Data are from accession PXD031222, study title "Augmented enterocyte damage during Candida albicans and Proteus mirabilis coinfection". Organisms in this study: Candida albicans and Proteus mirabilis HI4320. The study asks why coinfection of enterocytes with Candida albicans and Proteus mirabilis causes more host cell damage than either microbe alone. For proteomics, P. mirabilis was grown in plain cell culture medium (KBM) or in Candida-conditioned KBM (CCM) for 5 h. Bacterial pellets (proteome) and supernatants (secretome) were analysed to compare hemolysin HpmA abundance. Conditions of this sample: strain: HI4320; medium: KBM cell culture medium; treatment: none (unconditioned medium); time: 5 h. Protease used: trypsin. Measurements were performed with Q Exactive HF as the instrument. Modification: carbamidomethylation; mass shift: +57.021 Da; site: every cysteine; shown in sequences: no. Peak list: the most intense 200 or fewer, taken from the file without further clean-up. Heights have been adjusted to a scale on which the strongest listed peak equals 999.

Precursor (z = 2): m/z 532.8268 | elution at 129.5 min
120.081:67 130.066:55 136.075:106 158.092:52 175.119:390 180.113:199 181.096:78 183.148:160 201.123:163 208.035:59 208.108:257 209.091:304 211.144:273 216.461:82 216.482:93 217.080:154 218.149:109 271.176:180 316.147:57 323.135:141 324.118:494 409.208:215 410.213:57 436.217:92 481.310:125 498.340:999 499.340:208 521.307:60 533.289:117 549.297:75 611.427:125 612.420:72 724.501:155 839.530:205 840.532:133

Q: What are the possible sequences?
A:
* QPDLIPLLR - 99%

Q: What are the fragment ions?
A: y1-NH3 = 158.092, y1 = 175.119, internal IP-CO = 183.148, b2-H2O = 208.108, b2-NH3 = 209.091, internal IP = 211.144, y2-NH3 = 271.176, b3-H2O = 323.135, b3-NH3 = 324.118, b4-H2O = 436.217, y4-NH3 = 481.310, y4 = 498.340, y4 13C = 499.340, b5-H2O = 549.297, y5 = 611.427, y6 = 724.501, y7 = 839.530, y7 13C = 840.532

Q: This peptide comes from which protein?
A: ATP synthase subunit c (atpE, B4F0E2, Proteus mirabilis), residues 42 to 50.